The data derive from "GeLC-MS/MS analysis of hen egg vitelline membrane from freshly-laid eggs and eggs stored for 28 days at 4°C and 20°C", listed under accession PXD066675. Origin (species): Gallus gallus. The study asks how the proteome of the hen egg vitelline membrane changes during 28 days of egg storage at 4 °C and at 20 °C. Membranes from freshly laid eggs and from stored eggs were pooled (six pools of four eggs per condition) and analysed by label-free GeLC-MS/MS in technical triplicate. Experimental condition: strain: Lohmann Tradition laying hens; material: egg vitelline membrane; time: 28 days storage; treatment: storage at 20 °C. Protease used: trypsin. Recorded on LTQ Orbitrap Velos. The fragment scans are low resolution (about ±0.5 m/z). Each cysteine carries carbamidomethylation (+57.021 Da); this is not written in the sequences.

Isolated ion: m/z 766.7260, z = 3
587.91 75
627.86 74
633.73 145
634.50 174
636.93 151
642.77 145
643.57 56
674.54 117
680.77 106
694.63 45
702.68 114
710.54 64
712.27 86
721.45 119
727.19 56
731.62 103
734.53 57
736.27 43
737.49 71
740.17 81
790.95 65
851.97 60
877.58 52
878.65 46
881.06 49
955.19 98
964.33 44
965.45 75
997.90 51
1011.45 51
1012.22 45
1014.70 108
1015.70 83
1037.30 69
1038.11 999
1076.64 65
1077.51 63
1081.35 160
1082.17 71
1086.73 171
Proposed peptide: HSPESEQFRADHPFLFLIK
Conf.: fairly high
Runners-up: none
Monoisotopic mass: 2297.1593 Da
Explained intensity: 18%
Cleavages seen: 4 of 18
Precursor neutral mass: 2297.156 Da
Order not fixed by the main ion series: S2-D11, P13-I18
Explained peaks:
mz,ion
877.58,y7
1014.70,y8
1081.35,y18++
1076.64,b18++
633.73,b11-H2O++ or y5
642.77,b11++ or b16+++
1015.70,y8 isotope